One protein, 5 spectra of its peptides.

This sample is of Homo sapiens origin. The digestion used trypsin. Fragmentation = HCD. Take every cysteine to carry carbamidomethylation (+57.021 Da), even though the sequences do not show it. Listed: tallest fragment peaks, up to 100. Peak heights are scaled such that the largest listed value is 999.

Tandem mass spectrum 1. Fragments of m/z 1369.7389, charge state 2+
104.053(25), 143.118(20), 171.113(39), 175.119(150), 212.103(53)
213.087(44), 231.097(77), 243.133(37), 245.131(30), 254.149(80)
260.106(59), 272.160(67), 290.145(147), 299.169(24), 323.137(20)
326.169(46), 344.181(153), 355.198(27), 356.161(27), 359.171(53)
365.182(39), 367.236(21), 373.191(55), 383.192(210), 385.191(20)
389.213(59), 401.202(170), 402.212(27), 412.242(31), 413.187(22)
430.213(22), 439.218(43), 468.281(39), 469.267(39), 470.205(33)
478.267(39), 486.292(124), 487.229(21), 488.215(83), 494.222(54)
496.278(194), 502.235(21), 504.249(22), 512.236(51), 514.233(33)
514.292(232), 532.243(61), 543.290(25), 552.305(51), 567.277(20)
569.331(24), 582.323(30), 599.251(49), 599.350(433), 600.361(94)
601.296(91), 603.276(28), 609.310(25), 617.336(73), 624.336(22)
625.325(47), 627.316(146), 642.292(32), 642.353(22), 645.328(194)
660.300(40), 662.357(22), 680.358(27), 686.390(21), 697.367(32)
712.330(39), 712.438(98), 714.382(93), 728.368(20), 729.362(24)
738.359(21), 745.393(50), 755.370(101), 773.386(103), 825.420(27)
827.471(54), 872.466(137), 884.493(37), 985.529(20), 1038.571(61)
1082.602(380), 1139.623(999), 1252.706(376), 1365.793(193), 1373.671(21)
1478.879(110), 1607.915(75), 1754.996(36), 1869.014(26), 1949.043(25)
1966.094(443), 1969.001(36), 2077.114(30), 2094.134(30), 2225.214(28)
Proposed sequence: GLTELMQPNFELLLGPICLPLVDR
Certainty: very strong
Other contenders: none
Ions assigned:
y1 175.12
y2 290.15
y3 389.21
y5 599.35
y6 712.44
y7 872.47
y9 1082.60
y10 1139.62
y11 1252.71
y12 1365.79
y13 1478.88
y14 1607.92
y15 1755.00
y16 1869.01
y17 1966.09
y18 2094.13
b2 171.11
b3 272.16
b4 401.20
b5 514.29
b6 645.33
b7 773.39
b12 1373.67
y5-NH3 582.32
y17-NH3 1949.04
y18-NH3 2077.11
y18-H2O^2+ 1038.57
b3-H2O 254.15
b4-H2O 383.19
b5-H2O 496.28
b6-H2O 627.32
b7-H2O 755.37
a2 143.12
a5 486.29
a6 617.34
a7 745.39
int(PN) 212.10
int(TE-H2O) 213.09
int(TE) 231.10
int(EL) 243.13
int(LM) 245.13
int(MQ) 260.11
int(LTE-H2O) 326.17
int(LTE) 344.18
int(PNF) 359.17
int(LMQ) 373.19
int(QPNF) 487.23
int(PNFE) 488.22
int(ELMQ) 502.24
int(NFEL) 504.25
int(PNFEL) 601.30
int(PNFELL) 714.38
immonium M 104.05

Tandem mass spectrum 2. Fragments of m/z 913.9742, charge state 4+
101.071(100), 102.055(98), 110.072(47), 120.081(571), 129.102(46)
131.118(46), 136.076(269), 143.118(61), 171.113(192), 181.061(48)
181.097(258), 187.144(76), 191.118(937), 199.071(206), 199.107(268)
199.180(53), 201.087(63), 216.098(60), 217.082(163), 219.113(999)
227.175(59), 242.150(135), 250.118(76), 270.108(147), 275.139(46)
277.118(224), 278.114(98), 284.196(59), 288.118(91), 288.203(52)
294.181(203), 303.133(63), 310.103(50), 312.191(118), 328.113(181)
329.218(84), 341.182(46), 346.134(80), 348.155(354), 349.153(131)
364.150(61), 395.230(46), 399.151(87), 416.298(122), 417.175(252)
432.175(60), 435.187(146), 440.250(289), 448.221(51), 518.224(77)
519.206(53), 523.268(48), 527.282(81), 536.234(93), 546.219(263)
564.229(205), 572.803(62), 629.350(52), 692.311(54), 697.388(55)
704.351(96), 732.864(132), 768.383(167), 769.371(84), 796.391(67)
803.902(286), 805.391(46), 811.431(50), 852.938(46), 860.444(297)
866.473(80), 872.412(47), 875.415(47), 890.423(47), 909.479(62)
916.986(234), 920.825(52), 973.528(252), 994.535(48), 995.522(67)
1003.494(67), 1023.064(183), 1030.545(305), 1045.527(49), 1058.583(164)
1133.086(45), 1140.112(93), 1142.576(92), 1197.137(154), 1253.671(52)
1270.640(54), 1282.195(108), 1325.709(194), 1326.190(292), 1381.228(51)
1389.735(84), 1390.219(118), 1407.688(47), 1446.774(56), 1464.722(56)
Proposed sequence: AFESEPTLQSGINYAVLLLAAGHQFESSFELRK
Certainty: very strong
Other contenders: none
Ions assigned:
y3 416.30
y7 866.47
y8 995.52
y9 1142.58
y10 1270.64
y11 1407.69
y11^2+ 704.35
y12 1464.72
y12^2+ 732.86
y13^2+ 768.38
y14^2+ 803.90
y15^2+ 860.44
y16^2+ 916.99
y17^2+ 973.53
y18^2+ 1023.06
y19^2+ 1058.58
y20^2+ 1140.11
y21^2+ 1197.14
y22^2+ 1253.67
y23^2+ 1282.20
y24^2+ 1325.71
y25^2+ 1389.74
y28^3+ 1030.55
b2 219.11
b3 348.16
b4 435.19
b5 564.23
b8 875.42
y1-H2O 129.10
y25-NH3^2+ 1381.23
b4-H2O 417.18
b5-H2O 546.22
a2 191.12
a5 536.23
int(GI-CO) 143.12
int(GI) 171.11
int(PT-H2O) 181.10
int(ES-H2O) 199.07
int(PT) 199.11
int(LL-CO) 199.18
int(QS) 216.10
int(ES) 217.08
int(LL) 227.18
int(LQ) 242.15
int(NY-CO) 250.12
int(FE) 277.12
int(NY) 278.11
int(AVL) 284.20
int(PTL-H2O) 294.18
int(PTL) 312.19
int(NYA) 349.15
int(FES) 364.15
int(PTLQ) 440.25
int(GINY) 448.22
int(PTLQS) 527.28
immonium Q 101.07
immonium E 102.06
immonium H 110.07
immonium F 120.08
immonium Y 136.08

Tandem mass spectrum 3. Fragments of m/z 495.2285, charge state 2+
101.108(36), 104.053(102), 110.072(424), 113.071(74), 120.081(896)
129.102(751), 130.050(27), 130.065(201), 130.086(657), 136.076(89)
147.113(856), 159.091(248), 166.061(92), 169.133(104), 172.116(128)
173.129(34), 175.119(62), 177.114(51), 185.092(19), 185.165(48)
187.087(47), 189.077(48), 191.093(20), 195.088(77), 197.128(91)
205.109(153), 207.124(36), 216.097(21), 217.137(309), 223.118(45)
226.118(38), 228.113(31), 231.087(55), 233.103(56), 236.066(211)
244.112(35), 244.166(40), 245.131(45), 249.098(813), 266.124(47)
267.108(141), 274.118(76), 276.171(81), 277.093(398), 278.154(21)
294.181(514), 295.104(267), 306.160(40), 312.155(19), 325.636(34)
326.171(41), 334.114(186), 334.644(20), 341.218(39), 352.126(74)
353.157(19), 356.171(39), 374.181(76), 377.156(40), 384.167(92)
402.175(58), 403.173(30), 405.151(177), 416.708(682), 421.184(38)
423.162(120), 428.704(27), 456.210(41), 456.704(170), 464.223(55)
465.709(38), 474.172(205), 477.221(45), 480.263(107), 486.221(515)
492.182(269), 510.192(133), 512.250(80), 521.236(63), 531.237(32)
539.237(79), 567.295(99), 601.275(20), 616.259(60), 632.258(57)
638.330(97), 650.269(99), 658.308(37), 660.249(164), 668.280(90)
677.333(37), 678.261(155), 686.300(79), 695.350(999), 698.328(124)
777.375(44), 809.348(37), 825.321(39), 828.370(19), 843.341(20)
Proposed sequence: (ac)-DHGASWFK
Certainty: very strong
Other contenders: none
Ions assigned:
y1 147.11
y2 294.18
y3 480.26
y4 567.30
y5 638.33
y6 695.35
y7^2+ 416.71
b2 295.10
b3 352.13
b4 423.16
b5 510.19
b7 843.34
y1-H2O 129.10
y1-NH3 130.09
y2-H2O 276.17
b2-H2O 277.09
b3-H2O 334.11
b4-H2O 405.15
b5-H2O 492.18
b6-H2O 678.26
a1 130.05
a2 267.11
prec-H2O^2+ 486.22
int(HG) 195.09
int(GAS) 216.10
int(HGA) 266.12
int(SW) 274.12
int(HGAS) 353.16
int(GASW) 402.18
int(SWF-H2O) 403.17
int(SWF) 421.18
immonium K 101.11
immonium H 110.07
immonium F 120.08
immonium W 159.09

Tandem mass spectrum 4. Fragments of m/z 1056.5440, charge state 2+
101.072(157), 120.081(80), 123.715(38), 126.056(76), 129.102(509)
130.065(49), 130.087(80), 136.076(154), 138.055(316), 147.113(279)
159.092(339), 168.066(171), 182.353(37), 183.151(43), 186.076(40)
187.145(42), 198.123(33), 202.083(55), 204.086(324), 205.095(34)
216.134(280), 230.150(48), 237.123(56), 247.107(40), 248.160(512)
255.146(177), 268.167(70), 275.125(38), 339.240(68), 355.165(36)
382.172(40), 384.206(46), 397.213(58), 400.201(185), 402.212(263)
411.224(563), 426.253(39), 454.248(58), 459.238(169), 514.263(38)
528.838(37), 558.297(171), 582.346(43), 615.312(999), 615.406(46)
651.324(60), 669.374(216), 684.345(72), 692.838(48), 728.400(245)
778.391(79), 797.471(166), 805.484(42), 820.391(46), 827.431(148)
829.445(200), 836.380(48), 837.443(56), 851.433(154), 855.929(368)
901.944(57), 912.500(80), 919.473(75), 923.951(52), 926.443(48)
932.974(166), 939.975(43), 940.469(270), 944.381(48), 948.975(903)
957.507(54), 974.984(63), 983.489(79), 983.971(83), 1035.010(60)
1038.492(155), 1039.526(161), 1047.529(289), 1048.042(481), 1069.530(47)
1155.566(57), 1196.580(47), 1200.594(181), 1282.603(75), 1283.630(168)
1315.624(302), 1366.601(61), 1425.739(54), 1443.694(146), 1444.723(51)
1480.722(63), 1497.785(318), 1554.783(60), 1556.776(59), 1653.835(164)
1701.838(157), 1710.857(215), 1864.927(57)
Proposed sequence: SKWGPLKDNEQTIGFYTK
Certainty: very strong
Other contenders: none
Ions assigned:
y1 147.11
y2 248.16
y3 411.22
y4 558.30
y5 615.31
y6 728.40
y7 829.45
y8 957.51
y10 1200.59
y11 1315.62
y12 1443.69
y13 1556.78
y14 1653.84
y14^2+ 827.43
y15 1710.86
y15^2+ 855.93
y16^2+ 948.98
b2 216.13
b3 402.21
b4 459.24
b6 669.37
b7 797.47
b8 912.50
b10 1155.57
b11 1283.63
b12^2+ 692.84
b13 1497.79
b14 1554.78
b15 1701.84
b15^2+ 851.43
b16 1864.93
b16^2+ 932.97
b17^2+ 983.49
y1-H2O 129.10
y1-NH3 130.09
y2-H2O 230.15
y8-NH3 940.47
y9-NH3 1069.53
y16-H2O^2+ 939.98
b2-H2O 198.12
b3-H2O 384.21
b12-NH3^2+ 684.35
b13-NH3 1480.72
b16-H2O^2+ 923.95
b17-NH3^2+ 974.98
prec-H2O^2+ 1047.53
prec-NH3^2+ 1048.04
int(GPL) 268.17
int(PLK) 339.24
int(WGPL) 454.25
immonium Q 101.07
immonium F 120.08
immonium Y 136.08
immonium W 159.09

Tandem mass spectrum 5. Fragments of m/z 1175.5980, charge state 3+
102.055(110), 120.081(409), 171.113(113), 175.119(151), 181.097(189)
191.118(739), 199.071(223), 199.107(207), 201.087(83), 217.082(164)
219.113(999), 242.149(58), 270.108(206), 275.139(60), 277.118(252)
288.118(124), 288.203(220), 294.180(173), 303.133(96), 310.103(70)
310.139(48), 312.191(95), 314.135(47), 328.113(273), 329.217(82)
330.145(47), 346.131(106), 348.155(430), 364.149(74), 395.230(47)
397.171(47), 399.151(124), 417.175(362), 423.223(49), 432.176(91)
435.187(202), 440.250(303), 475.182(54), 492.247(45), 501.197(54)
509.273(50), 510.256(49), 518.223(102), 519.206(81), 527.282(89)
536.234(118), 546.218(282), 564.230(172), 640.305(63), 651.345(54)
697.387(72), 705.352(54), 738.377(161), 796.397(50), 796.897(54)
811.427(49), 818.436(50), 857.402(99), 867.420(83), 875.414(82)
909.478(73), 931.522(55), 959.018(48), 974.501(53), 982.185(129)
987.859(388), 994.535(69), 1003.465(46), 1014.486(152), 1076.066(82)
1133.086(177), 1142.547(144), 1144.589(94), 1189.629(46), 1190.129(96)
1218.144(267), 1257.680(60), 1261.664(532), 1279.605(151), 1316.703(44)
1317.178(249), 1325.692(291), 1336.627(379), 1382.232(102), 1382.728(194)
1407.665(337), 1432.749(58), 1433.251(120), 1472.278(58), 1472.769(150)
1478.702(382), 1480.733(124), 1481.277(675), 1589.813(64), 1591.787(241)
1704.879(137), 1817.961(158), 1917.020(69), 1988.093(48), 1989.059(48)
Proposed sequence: AFESEPTLQSGINYAVLLLAAGHQFESSFELR
Certainty: very strong
Other contenders: none
Ions assigned:
y1 175.12
y2 288.20
y5 651.35
y6 738.38
y7 867.42
y8 1014.49
y9 1142.55
y10 1279.61
y10^2+ 640.31
y11 1336.63
y12 1407.67
y13 1478.70
y14 1591.79
y14^2+ 796.40
y15 1704.88
y16 1817.96
y16^2+ 909.48
y17 1917.02
y17^2+ 959.02
y18^2+ 994.54
y19^2+ 1076.07
y20^2+ 1133.09
y21^2+ 1189.63
y22^2+ 1218.14
y23^2+ 1261.66
y24^2+ 1325.69
y25^2+ 1382.23
y26^2+ 1432.75
y27^2+ 1481.28
b2 219.11
b3 348.16
b4 435.19
b5 564.23
b8 875.41
b9 1003.47
y24-NH3^2+ 1317.18
y27-H2O^2+ 1472.28
y27-NH3^2+ 1472.77
b3-H2O 330.15
b4-H2O 417.18
b5-H2O 546.22
b8-H2O 857.40
a2 191.12
a5 536.23
int(GI) 171.11
int(PT-H2O) 181.10
int(ES-H2O) 199.07
int(PT) 199.11
int(ES) 217.08
int(LQ) 242.15
int(FE) 277.12
int(PTL-H2O) 294.18
int(PTL) 312.19
int(SEP) 314.14
int(FES) 364.15
int(PTLQ) 440.25
int(PTLQS) 527.28
immonium E 102.06
immonium F 120.08
y14^2+ 13C 796.90
y21^2+ 13C 1190.13
y25^2+ 13C 1382.73
y26^2+ 13C 1433.25

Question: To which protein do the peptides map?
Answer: Mitogen-activated protein kinase kinase kinase 5 (MAP3K5, Q99683).

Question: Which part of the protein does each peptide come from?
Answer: GLTELMQPNFELLLGPICLPLVDR (233-256), DHGASWFK (413-420), AFESEPTLQSGINYAVLLLAAGHQFESSFELR (422-453), AFESEPTLQSGINYAVLLLAAGHQFESSFELRK (422-454), SKWGPLKDNEQTIGFYTK (768-785).

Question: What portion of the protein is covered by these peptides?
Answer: They account for 83 of the protein's 1374 residues (6%).